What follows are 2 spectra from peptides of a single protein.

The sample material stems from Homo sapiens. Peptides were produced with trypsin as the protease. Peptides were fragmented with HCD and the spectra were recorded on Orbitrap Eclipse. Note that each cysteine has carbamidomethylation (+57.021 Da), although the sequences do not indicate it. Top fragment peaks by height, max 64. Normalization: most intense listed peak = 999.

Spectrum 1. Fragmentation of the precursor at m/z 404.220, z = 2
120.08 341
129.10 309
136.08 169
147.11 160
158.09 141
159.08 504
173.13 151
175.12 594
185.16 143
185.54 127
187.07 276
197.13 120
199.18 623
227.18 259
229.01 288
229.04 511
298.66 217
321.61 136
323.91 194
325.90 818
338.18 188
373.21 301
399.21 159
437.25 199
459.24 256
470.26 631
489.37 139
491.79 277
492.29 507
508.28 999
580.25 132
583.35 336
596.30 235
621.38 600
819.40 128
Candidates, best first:
- DALAVYR, high
What each peak is:
120.08 341 ?
129.10 309 ?
136.08 169 imm(Y)
147.11 160 ?
158.09 141 y1-NH3
159.08 504 a2
173.13 151 ?
175.12 594 y1
185.16 143 ?
185.54 127 ?
187.07 276 b2
197.13 120 ?
199.18 623 ?
227.18 259 ?
229.01 288 ?
229.04 511 ?
298.66 217 ?
321.61 136 ?
323.91 194 ?
325.90 818 ?
338.18 188 y2
373.21 301 ?
399.21 159 ?
437.25 199 y3
459.24 256 ?
470.26 631 b5
489.37 139 ?
491.79 277 ?
492.29 507 ?
508.28 999 y4
580.25 132 ?
583.35 336 ?
596.30 235 ?
621.38 600 y5
819.40 128 ?

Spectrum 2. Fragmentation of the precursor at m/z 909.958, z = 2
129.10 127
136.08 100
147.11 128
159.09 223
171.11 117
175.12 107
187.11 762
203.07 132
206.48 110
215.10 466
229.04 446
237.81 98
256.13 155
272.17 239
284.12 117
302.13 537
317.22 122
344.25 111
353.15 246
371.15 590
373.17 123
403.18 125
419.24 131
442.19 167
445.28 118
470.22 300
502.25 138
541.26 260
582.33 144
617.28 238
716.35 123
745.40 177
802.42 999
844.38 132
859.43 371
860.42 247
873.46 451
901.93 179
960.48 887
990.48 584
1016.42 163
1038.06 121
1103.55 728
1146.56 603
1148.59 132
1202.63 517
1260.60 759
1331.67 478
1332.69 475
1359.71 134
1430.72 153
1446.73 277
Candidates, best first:
- DVSSVEVLMNYHQGLK, high
What each peak is:
129.10 127 y1-H2O
136.08 100 imm(Y)
147.11 128 y1
159.09 223 ?
171.11 117 internal-GL
175.12 107 ?
187.11 762 a2
203.07 132 ?
206.48 110 ?
215.10 466 b2
229.04 446 ?
237.81 98 ?
256.13 155 ?
272.17 239 ?
284.12 117 b3-H2O
302.13 537 b3
317.22 122 y3
344.25 111 ?
353.15 246 ?
371.15 590 b4-H2O
373.17 123 ?
403.18 125 internal-SSVE
419.24 131 ?
442.19 167 ?
445.28 118 y4
470.22 300 b5-H2O
502.25 138 ?
541.26 260 ?
582.33 144 y5
617.28 238 b6
716.35 123 b7
745.40 177 y6
802.42 999 ?
844.38 132 ?
859.43 371 y7
860.42 247 ?
873.46 451 ?
901.93 179 ?
960.48 887 b9
990.48 584 y8
1016.42 163 ?
1038.06 121 ?
1103.55 728 y9
1146.56 603 ?
1148.59 132 ?
1202.63 517 y10
1260.60 759 ?
1331.67 478 y11
1332.69 475 ?
1359.71 134 ?
1430.72 153 y12
1446.73 277 ?
Another precursor seems to contribute: SDVASVNWSAPSQAFPR (2+, m/z 909.94): y1 at 175.12, b2 at 203.07, y2 at 272.17, b4 at 373.17, y3 at 419.24, y7 at 802.42, y10 at 1146.56, y11 at 1260.60

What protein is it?
Spectrin beta chain, non-erythrocytic 4 (SPTBN4, Q9H254).